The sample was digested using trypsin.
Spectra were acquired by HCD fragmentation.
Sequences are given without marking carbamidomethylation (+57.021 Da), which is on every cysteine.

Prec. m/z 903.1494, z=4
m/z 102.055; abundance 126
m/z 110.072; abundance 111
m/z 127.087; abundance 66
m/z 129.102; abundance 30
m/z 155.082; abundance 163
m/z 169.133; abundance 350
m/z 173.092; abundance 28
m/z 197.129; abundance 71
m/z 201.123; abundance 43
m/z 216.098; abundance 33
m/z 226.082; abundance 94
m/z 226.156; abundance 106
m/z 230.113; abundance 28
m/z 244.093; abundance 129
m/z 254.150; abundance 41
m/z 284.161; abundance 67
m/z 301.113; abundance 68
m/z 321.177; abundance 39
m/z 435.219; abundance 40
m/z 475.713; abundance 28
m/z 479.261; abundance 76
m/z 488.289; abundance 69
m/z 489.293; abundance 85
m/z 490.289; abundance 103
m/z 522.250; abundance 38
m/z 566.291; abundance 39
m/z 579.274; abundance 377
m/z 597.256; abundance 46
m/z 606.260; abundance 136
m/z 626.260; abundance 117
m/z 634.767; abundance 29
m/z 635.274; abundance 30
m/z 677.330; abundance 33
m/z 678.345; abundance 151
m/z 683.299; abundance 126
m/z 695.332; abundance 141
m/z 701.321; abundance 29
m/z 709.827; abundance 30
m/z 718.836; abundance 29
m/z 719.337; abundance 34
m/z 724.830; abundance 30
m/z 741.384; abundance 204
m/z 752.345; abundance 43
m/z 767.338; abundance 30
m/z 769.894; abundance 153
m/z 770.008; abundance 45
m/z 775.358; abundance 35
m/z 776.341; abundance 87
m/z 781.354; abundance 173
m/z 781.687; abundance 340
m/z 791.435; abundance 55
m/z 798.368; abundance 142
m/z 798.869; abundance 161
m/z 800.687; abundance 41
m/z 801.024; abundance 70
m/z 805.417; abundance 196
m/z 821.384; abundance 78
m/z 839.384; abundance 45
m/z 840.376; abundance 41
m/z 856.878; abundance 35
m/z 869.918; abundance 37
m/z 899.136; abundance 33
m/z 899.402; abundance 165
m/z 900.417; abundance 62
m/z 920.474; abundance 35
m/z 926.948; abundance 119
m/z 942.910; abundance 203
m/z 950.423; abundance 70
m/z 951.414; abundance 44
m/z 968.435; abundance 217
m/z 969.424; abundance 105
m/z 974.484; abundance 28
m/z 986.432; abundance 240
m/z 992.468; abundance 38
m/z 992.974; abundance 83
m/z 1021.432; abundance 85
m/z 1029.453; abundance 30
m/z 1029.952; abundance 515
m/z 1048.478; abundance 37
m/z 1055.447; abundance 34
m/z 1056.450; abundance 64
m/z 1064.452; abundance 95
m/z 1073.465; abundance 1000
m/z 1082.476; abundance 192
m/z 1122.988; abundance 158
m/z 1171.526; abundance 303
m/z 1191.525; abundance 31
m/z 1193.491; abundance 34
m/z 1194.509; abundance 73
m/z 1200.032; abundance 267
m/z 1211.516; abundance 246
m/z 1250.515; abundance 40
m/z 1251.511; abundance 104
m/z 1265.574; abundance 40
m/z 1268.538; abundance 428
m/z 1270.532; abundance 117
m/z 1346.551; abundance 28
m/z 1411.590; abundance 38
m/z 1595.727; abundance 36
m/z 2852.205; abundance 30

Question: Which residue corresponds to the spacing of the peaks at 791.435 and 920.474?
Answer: Measured gap 129.039 versus residue mass 129.043: a match to glutamate (E).

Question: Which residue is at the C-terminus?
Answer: The residue is lysine (K).

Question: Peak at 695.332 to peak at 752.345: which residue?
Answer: Here the gap is 57.013, a match for glycine (G) with its residue mass of 57.021.

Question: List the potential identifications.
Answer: DLLHSEGSENEGPVSSSSSDCRETEELVGSNSSK (0.99)

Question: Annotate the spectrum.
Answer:
102.055 Imm-E
110.072 Imm-H
127.087 int GP-CO
129.102 y1-H2O
155.082 int GP
169.133 int PV-CO
197.129 int PV
201.123 a2
216.098 int EN-CO
226.082 int EN-H2O
244.093 int EN
254.150 int GPV
284.161 int PVS
301.113 int NEG
321.177 y3
435.219 y4
475.713 b9-H2O^2+
479.261 b4
522.250 y5
566.291 b5
579.274 y6
597.256 b11-H2O^2+
606.260 b11^2+
626.260 b12-NH3^2+
634.767 b12^2+
635.274 b12^2+ 13C
677.330 b6-H2O
678.345 y7
683.299 b13^2+
695.332 b6
752.345 b7
767.338 b15-H2O^2+
776.341 b15^2+
781.354 y22^3+
781.687 y22^3+ 13C
791.435 y8
798.368 y14^2+
798.869 y14^2+ 13C
821.384 b8-H2O
839.384 b8
899.402 y16^2+
920.474 y9
942.910 y17^2+
950.423 b19^2+
968.435 b9
986.432 y18^2+
1021.432 y19-NH3^2+
1029.952 y19^2+
1064.452 b10-H2O
1073.465 y20^2+
1082.476 b10
1122.988 y21^2+
1171.526 y22^2+
1191.525 y23-NH3^2+
1193.491 b11-H2O
1194.509 b11-NH3
1200.032 y23^2+
1211.516 b11
1250.515 b12-H2O
1251.511 b12-NH3
1268.538 b12
1595.727 y14

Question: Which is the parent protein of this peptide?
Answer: Serine/threonine-protein phosphatase 4 regulatory subunit 2 (PPP4R2, Q9NY27), residues 357 to 390.

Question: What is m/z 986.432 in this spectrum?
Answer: What appears at m/z 986.432 is y18^2+, namely the last 18 residues (SSSDCRETEELVGSNSSK), charge 2+.

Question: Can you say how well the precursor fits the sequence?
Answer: m/z calculated: 903.1487. Resulting error: +0.8 ppm.